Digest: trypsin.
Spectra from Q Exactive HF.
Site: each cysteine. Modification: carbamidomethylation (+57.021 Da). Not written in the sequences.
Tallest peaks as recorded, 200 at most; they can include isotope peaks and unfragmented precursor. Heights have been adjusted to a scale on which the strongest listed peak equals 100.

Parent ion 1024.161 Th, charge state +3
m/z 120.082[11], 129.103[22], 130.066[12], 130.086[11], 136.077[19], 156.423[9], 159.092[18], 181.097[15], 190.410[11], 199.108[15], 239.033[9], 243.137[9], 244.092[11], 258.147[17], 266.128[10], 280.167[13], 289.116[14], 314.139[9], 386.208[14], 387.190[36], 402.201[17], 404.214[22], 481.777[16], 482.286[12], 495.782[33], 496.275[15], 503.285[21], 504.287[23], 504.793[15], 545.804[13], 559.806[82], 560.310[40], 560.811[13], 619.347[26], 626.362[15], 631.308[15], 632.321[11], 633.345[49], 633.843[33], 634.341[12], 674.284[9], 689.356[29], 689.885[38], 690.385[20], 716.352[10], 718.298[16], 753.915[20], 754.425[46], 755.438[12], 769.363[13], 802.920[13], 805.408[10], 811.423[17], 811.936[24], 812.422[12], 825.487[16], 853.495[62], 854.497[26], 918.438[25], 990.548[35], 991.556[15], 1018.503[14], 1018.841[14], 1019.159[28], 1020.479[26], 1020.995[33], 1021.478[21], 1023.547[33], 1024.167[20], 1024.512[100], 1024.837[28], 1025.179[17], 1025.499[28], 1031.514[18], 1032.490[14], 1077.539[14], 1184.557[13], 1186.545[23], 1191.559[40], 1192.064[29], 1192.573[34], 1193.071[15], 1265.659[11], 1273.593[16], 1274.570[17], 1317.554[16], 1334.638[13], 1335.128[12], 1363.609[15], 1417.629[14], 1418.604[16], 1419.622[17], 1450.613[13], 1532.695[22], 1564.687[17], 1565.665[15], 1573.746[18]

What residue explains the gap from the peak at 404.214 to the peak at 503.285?
The gap amounts to 99.071; the matching residue is valine (V) at residue mass 99.068.

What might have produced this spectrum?
LRDQLQVHQFLQDCEELNDWVQEK (very high)

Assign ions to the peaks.
120.08: immonium F; 129.10: y(1)-H2O; 130.07: y(2)-NH3++; 130.09: y(1)-NH3; 159.09: immonium W; 243.14: y(4)-H2O++; 244.09: internal-DQ; 258.15: y(2)-H2O; 386.21: y(3)-H2O; 387.19: y(3)-NH3; 404.21: y(3); 495.78: b(8)++; 503.29: y(4); 559.81: b(9)++; 560.31: b(9)++ iso1; 560.81: b(9)++ iso2; 626.36: b(5); 633.35: b(10)++; 633.84: b(10)++ iso1; 634.34: b(10)++ iso2; 689.36: y(5); 689.89: b(11)++; 690.39: b(11)++ iso1; 753.92: b(12)++; 754.43: b(6); 802.92: b(13)-NH3++; 811.42: b(13)++; 853.50: b(7); 854.50: b(7) iso1; 918.44: y(7); 990.55: b(8); 991.56: b(8) iso1; 1018.50: precursor-NH3+++; 1018.84: precursor-NH3+++ iso1; 1020.48: b(16)++; 1024.17: precursor+++; 1031.51: y(8); 1191.56: b(19)++; 1192.06: b(19)++ iso1; 1192.57: b(19)++ iso2; 1193.07: b(19)++ iso3; 1265.66: b(10); 1334.64: y(21)-H2O++; 1564.69: y(12)

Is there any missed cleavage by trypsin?
Yes: after R2 (1 in all).

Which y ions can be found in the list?
y3, y4, y5, y7, y8 and y12.